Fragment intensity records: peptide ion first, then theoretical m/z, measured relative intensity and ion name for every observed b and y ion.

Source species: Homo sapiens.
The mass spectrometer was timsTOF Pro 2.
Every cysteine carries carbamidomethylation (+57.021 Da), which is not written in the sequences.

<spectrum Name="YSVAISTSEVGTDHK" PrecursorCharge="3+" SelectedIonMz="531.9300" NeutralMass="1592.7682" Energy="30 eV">
<peaks>
<p mz="251.1026" h="55" ion="b(2)"/>
<p mz="284.1717" h="51" ion="y(2)"/>
<p mz="350.1711" h="39" ion="b(3)"/>
<p mz="399.1987" h="34" ion="y(3)"/>
<p mz="421.2082" h="84" ion="b(4)"/>
<p mz="500.2463" h="88" ion="y(4)"/>
<p mz="530.7489" h="91" ion="y(10) 2+"/>
<p mz="557.2678" h="41" ion="y(5)"/>
<p mz="622.8095" h="69" ion="y(12) 2+"/>
<p mz="656.3362" h="100" ion="y(6)"/>
<p mz="672.3437" h="51" ion="y(13) 2+"/>
<p mz="715.8597" h="39" ion="y(14) 2+"/>
<p mz="785.3788" h="25" ion="y(7)"/>
<p mz="872.4108" h="15" ion="y(8)"/>
<p mz="938.4465" h="30" ion="b(9)"/>
<p mz="973.4585" h="38" ion="y(9)"/>
<p mz="1060.4906" h="65" ion="y(10)"/>
<p mz="1173.5746" h="39" ion="y(11)"/>
</peaks>
</spectrum>

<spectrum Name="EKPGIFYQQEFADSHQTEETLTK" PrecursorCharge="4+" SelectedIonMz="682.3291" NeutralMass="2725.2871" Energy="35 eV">
<peaks>
<p mz="361.2445" h="24" ion="y(3)"/>
<p mz="462.2922" h="26" ion="y(4)"/>
<p mz="525.3031" h="51" ion="b(5)"/>
<p mz="543.7749" h="38" ion="y(9) 2+"/>
<p mz="546.2797" h="23" ion="b(9) 2+"/>
<p mz="587.2910" h="48" ion="y(10) 2+"/>
<p mz="591.3348" h="34" ion="y(5)"/>
<p mz="610.8010" h="32" ion="b(10) 2+"/>
<p mz="644.8044" h="35" ion="y(11) 2+"/>
<p mz="672.3715" h="23" ion="b(6)"/>
<p mz="680.3230" h="39" ion="y(12) 2+"/>
<p mz="720.3774" h="25" ion="y(6)"/>
<p mz="753.8572" h="100" ion="y(13) 2+"/>
<p mz="818.3785" h="32" ion="y(14) 2+"/>
<p mz="821.4251" h="19" ion="y(7)"/>
<p mz="835.4349" h="28" ion="b(7)"/>
<p mz="882.4078" h="40" ion="y(15) 2+"/>
<p mz="946.4371" h="32" ion="y(16) 2+"/>
<p mz="949.4836" h="31" ion="y(8)"/>
<p mz="963.4935" h="23" ion="b(8)"/>
<p mz="1003.9658" h="22" ion="b(17) 2+"/>
<p mz="1027.9688" h="23" ion="y(17) 2+"/>
<p mz="1086.5426" h="10" ion="y(9)"/>
<p mz="1101.5029" h="43" ion="y(18) 2+"/>
<p mz="1173.5746" h="25" ion="y(10)"/>
<p mz="1183.5322" h="19" ion="b(20) 2+"/>
<p mz="1288.6016" h="21" ion="y(11)"/>
<p mz="1290.5981" h="30" ion="b(22) 2+"/>
</peaks>
</spectrum>

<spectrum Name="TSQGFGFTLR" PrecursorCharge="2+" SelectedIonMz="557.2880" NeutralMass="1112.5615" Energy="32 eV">
<peaks>
<p mz="288.2030" h="21" ion="y(2)"/>
<p mz="317.1456" h="20" ion="b(3)"/>
<p mz="374.1670" h="28" ion="b(4)"/>
<p mz="389.2507" h="15" ion="y(3)"/>
<p mz="521.2354" h="9" ion="b(5)"/>
<p mz="536.3191" h="34" ion="y(4)"/>
<p mz="578.2569" h="16" ion="b(6)"/>
<p mz="593.3406" h="100" ion="y(5)"/>
<p mz="725.3253" h="15" ion="b(7)"/>
<p mz="740.4090" h="47" ion="y(6)"/>
<p mz="797.4305" h="74" ion="y(7)"/>
<p mz="925.4890" h="22" ion="y(8)"/>
<p mz="1012.5211" h="24" ion="y(9)"/>
</peaks>
</spectrum>

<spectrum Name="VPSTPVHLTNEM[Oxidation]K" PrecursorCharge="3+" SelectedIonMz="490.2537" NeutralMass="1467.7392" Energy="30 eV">
<peaks>
<p mz="294.1482" h="22" ion="y(2)"/>
<p mz="423.1908" h="34" ion="y(3)"/>
<p mz="444.7158" h="20" ion="y(7) 2+"/>
<p mz="482.2609" h="71" ion="b(5)"/>
<p mz="494.2500" h="38" ion="y(8) 2+"/>
<p mz="537.2337" h="38" ion="y(4)"/>
<p mz="542.7764" h="100" ion="y(9) 2+"/>
<p mz="581.3293" h="54" ion="b(6)"/>
<p mz="593.3002" h="46" ion="y(10) 2+"/>
<p mz="636.8163" h="48" ion="y(11) 2+"/>
<p mz="638.2814" h="37" ion="y(5)"/>
<p mz="685.3427" h="100" ion="y(12) 2+"/>
<p mz="751.3655" h="36" ion="y(6)"/>
<p mz="888.4244" h="21" ion="y(7)"/>
<p mz="1084.5455" h="7" ion="y(9)"/>
</peaks>
</spectrum>

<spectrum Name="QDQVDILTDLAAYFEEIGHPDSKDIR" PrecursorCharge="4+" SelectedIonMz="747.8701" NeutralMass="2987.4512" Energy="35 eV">
<peaks>
<p mz="244.0928" h="100" ion="b(2)"/>
<p mz="288.2030" h="75" ion="y(2)"/>
<p mz="471.2198" h="56" ion="b(4)"/>
<p mz="569.3042" h="6" ion="y(10) 2+"/>
<p mz="586.2467" h="86" ion="b(5)"/>
<p mz="618.3569" h="24" ion="y(5)"/>
<p mz="633.8255" h="91" ion="y(11) 2+"/>
<p mz="699.3308" h="49" ion="b(6)"/>
<p mz="771.8810" h="57" ion="y(13) 2+"/>
<p mz="812.4149" h="56" ion="b(7)"/>
<p mz="830.4366" h="55" ion="y(7)"/>
<p mz="853.4127" h="39" ion="y(14) 2+"/>
<p mz="888.9312" h="80" ion="y(15) 2+"/>
<p mz="913.4625" h="62" ion="b(8)"/>
<p mz="924.4498" h="61" ion="y(16) 2+"/>
<p mz="967.4955" h="70" ion="y(8)"/>
<p mz="980.9918" h="55" ion="y(17) 2+"/>
<p mz="1024.5171" h="48" ion="y(9)"/>
<p mz="1028.4895" h="77" ion="b(9)"/>
<p mz="1038.5052" h="74" ion="y(18) 2+"/>
<p mz="1089.0291" h="48" ion="y(19) 2+"/>
</peaks>
</spectrum>

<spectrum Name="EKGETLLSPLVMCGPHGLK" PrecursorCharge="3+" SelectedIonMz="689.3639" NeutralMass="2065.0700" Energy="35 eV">
<peaks>
<p mz="260.1969" h="42" ion="y(2)"/>
<p mz="429.7320" h="91" ion="b(8) 2+"/>
<p mz="444.2089" h="56" ion="b(4)"/>
<p mz="450.2149" h="83" ion="y(8) 2+"/>
<p mz="478.2584" h="98" ion="b(9) 2+"/>
<p mz="499.7491" h="82" ion="y(9) 2+"/>
<p mz="551.3300" h="53" ion="y(5)"/>
<p mz="556.2912" h="23" ion="y(10) 2+"/>
<p mz="604.8176" h="100" ion="y(11) 2+"/>
<p mz="608.3515" h="30" ion="y(6)"/>
<p mz="648.3336" h="65" ion="y(12) 2+"/>
<p mz="658.3406" h="32" ion="b(6)"/>
<p mz="768.3821" h="86" ion="y(7)"/>
<p mz="771.4247" h="45" ion="b(7)"/>
<p mz="806.9073" h="77" ion="b(15) 2+"/>
<p mz="811.9415" h="55" ion="y(15) 2+"/>
<p mz="858.4567" h="95" ion="b(8)"/>
<p mz="899.4226" h="43" ion="y(8)"/>
<p mz="960.4895" h="50" ion="b(18) 2+"/>
<p mz="998.4910" h="69" ion="y(9)"/>
<p mz="1068.5935" h="34" ion="b(10)"/>
<p mz="1167.6620" h="50" ion="b(11)"/>
</peaks>
</spectrum>

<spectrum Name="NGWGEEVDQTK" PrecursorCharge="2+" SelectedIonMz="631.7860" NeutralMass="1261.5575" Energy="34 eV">
<peaks>
<p mz="358.1510" h="100" ion="b(3)"/>
<p mz="491.2460" h="77" ion="y(4)"/>
<p mz="590.3144" h="60" ion="y(5)"/>
<p mz="719.3570" h="65" ion="y(6)"/>
<p mz="905.4211" h="99" ion="y(8)"/>
<p mz="1091.5004" h="93" ion="y(9)"/>
</peaks>
</spectrum>

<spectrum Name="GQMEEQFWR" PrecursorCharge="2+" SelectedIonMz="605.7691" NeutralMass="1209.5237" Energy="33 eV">
<peaks>
<p mz="317.1278" h="100" ion="b(3)"/>
<p mz="361.1983" h="71" ion="y(2)"/>
<p mz="508.2667" h="63" ion="y(3)"/>
<p mz="575.2130" h="71" ion="b(5)"/>
<p mz="636.3253" h="65" ion="y(4)"/>
<p mz="765.3679" h="75" ion="y(5)"/>
<p mz="894.4105" h="64" ion="y(6)"/>
<p mz="1025.4509" h="91" ion="y(7)"/>
</peaks>
</spectrum>

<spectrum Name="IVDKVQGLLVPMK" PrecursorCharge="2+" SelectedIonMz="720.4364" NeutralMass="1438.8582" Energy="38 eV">
<peaks>
<p mz="278.1533" h="57" ion="y(2)"/>
<p mz="328.1867" h="27" ion="b(3)"/>
<p mz="375.2061" h="100" ion="y(3)"/>
<p mz="456.2816" h="13" ion="b(4)"/>
<p mz="555.3501" h="35" ion="b(5)"/>
<p mz="683.4086" h="22" ion="b(6)"/>
<p mz="700.4426" h="31" ion="y(6)"/>
<p mz="740.4301" h="41" ion="b(7)"/>
<p mz="757.4641" h="18" ion="y(7)"/>
<p mz="853.5142" h="21" ion="b(8)"/>
<p mz="885.5226" h="27" ion="y(8)"/>
<p mz="966.5983" h="34" ion="b(9)"/>
<p mz="984.5911" h="17" ion="y(9)"/>
<p mz="1065.6666" h="12" ion="b(10)"/>
<p mz="1112.6860" h="27" ion="y(10)"/>
<p mz="1227.7130" h="33" ion="y(11)"/>
</peaks>
</spectrum>